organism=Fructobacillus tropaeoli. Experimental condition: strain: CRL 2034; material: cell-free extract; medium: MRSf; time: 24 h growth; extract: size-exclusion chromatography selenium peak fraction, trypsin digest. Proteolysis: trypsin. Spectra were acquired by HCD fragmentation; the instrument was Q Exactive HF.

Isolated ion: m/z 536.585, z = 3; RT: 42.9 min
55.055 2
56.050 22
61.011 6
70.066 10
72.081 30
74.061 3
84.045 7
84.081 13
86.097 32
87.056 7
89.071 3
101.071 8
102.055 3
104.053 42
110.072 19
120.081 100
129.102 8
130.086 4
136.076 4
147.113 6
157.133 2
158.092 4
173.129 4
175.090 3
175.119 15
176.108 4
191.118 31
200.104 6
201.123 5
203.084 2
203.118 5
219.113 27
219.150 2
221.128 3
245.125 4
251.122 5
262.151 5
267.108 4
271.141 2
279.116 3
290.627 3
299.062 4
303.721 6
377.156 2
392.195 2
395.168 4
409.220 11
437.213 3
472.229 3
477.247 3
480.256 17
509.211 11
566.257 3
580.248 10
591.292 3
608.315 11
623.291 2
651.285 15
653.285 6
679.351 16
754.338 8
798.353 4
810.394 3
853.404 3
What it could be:
#1 HEQNAAFMAQAFSR	99%
Modified residues: none
Formula: C69H102N22O21S
Monoisotopic mass: 1606.7311 Da
Measured neutral mass: 1606.733 Da
Residues the ladder does not order: H1-E2
Labelled peaks: E-H2O immonium (84.045), N immonium (87.056), Q immonium (101.071), E immonium (102.055), M immonium (104.053), H immonium (110.072), F immonium (120.081), y1-NH3+ (158.092), MA-CO internal (175.090), y1+ (175.119), AF-CO internal (191.118), AQ internal (200.104), MA internal (203.084), AF internal (219.113), y2-NH3+ (245.125), FM-CO internal (251.122), y2+ (262.151), b2+ (267.108), AQA internal (271.141), FM internal (279.116), b5++ (290.627), b3-H2O+ (377.156), y3-NH3+ (392.195), b3+ (395.168), y3+ (409.220), y4+ (480.256), b4+ (509.211), b5+ (580.248), y5-NH3+ (591.292), y5+ (608.315), a6+ (623.291), b6+ (651.285), y6+ (679.351), b7+ (798.353), y7+ (810.394)